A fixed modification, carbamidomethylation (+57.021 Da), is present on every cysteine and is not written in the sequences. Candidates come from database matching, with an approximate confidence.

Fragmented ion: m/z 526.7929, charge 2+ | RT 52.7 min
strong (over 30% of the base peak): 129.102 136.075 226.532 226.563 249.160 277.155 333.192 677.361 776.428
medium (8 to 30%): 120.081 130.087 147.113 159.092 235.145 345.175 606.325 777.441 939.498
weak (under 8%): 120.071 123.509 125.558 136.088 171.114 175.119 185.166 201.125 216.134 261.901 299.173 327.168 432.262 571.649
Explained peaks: 129.102 = y1-H2O | 130.087 = y1-NH3 | 136.075 = Imm-Y | 147.113 = y1 | 159.092 = Imm-W | 171.114 = int(VA) | 249.160 = a2 | 277.155 = b2 | 333.192 = y2 | 345.175 = int(VASS) | 432.262 = y3 | 606.325 = y5 | 677.361 = y6 | 776.428 = y7 | 939.498 = y8
Ranked matches:
- LYVASSVWK [99%]
Mods: none
Formula: C51H77N11O13
Calculated monoisotopic mass: 1051.5702 Da
Error: +1.0 ppm
Backbone bonds with an ion: 7 of 8
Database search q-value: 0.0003
Order taken from the database: none

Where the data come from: The sample originates from Fomitopsis pinicola. Proteolysis: trypsin. Tandem mass spectra were obtained on Orbitrap Exploris 480.